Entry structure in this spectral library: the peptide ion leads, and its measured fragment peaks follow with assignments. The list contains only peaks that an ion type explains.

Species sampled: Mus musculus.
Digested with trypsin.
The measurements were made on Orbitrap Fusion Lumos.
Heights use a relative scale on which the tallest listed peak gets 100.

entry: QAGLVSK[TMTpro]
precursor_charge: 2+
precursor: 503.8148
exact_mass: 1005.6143
peaks:
  143.1175: 10  # int. GL-CO
  171.1124: 3  # int. GL
  172.1076: 17  # a2
  182.0919: 12  # b2-H2O
  183.0759: 14  # b2-NH3
  187.1072: 2  # int. VS
  200.1024: 27  # b2
  239.1132: 21  # b3-H2O
  240.0972: 9  # b3-NH3
  242.1493: 7  # int. AGL
  257.1237: 22  # b3
  305.2137: 14  # whole tag
  342.2129: 5  # a4
  352.1971: 18  # b4-H2O
  353.1810: 7  # b4-NH3
  370.2076: 6  # b4
  451.2660: 4  # b5-H2O
  451.3188: 64  # y1
  494.8082: 4  # p-H2O++
  520.3401: 2  # y2-H2O
  538.3505: 100  # y2
  637.4186: 42  # y3
  750.5026: 4  # y4
  807.5232: 14  # y5
Assignment confidence: 0.99

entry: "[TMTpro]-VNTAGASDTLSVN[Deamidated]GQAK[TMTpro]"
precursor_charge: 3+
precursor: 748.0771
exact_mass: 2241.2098
peaks:
  159.1122: 9  # int. SV-CO
  187.1069: 8  # int. SV
  199.0706: 5  # int. DT-H2O
  201.1226: 4  # int. LS
  203.0654: 6  # int. SD
  216.0970: 5  # int. NT
  217.0813: 11  # int. DT
  286.1026: 20  # int. SDT-H2O
  301.1138: 5  # int. N[Deamidated]GQ
  304.1131: 12  # int. SDT
  305.2134: 28  # whole tag
  331.1239: 6  # int. GASD
  376.2873: 11  # a1
  404.2818: 34  # b1
  451.3188: 100  # y1
  518.3246: 24  # b2
  522.3557: 76  # y2
  591.3769: 6  # a3
  601.3621: 12  # b3-H2O
  619.3719: 60  # b3
  633.3879: 5  # y3-NH3
  650.4145: 9  # y3
  662.4144: 10  # a4
  672.3983: 27  # b4-H2O
  690.4087: 94  # b4
  707.4359: 43  # y4
  790.4724: 15  # a6
  805.4357: 5  # y5-NH3
  818.4671: 87  # b6
  822.4620: 49  # y5
  905.4986: 33  # b7
  921.5284: 10  # y6
  1008.5625: 19  # y7
  1020.5248: 37  # b8
  1103.5618: 24  # b9-H2O
  1121.5729: 30  # b9
  1303.6787: 13  # b11-H2O
Assignment confidence: 0.99

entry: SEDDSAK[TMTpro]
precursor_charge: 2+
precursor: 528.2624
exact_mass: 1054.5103
peaks:
  159.0760: 7  # int. SA
  185.0552: 7  # int. DS-H2O
  189.0865: 77  # a2
  199.0708: 6  # b2-H2O
  203.0657: 9  # int. DS
  217.0814: 44  # b2
  227.0657: 7  # int. ED-H2O
  231.0606: 12  # int. DD
  245.0761: 6  # int. ED
  300.0819: 14  # int. DDS-H2O
  305.2137: 13  # whole tag
  314.0977: 4  # b3-H2O
  318.0925: 7  # int. DDS
  332.1082: 14  # b3
  429.1244: 4  # b4-H2O
  447.1345: 3  # b4
  451.3189: 100  # y1
  522.3558: 58  # y2
  591.3766: 4  # y3-H2O
  609.3875: 42  # y3
  724.4140: 20  # y4
  821.4310: 5  # y5-H2O
  839.4404: 21  # y5
Assignment confidence: 0.98